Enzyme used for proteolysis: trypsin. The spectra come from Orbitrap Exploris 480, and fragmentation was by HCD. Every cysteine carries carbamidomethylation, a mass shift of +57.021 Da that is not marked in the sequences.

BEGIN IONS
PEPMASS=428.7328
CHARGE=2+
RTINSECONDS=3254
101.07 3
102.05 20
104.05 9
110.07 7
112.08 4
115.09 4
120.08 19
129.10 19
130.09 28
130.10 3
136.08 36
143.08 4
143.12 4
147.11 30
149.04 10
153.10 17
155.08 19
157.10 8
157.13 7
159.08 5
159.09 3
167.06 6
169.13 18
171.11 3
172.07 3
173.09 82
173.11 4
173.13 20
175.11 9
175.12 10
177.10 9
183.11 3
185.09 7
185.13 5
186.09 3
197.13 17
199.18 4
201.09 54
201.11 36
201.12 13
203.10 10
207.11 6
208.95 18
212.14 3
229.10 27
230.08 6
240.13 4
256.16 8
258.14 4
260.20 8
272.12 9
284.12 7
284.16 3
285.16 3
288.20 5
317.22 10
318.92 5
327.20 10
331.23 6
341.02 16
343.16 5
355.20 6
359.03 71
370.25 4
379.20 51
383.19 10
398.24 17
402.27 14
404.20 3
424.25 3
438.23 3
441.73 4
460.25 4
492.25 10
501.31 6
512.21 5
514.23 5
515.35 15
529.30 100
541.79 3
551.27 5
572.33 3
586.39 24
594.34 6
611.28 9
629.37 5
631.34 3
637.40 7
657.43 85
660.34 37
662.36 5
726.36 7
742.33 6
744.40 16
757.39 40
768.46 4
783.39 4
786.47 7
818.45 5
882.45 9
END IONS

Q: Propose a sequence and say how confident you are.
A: VPMPDAVK
Confidence: very high

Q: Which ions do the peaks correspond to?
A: [(104.05, "immonium M"), (129.10, "y1-H2O"), (130.09, "y1-NH3"), (147.11, "y1"), (169.13, "a2"), (197.13, "b2"), (284.12, "PDA internal"), (317.22, "y3"), (379.20, "y7++"), (383.19, "PDAV internal"), (512.21, "PMPDA internal"), (529.30, "y5"), (611.28, "b6"), (660.34, "y6"), (757.39, "y7")]
Further peaks fit a co-eluting peptide: AEAALAAIK (2+), giving b2 201.09, y2 260.20, b3 272.12, y3 331.23, b4 343.16, y4 402.27, y5 515.35, y6 586.39, y7 657.43, y8 786.47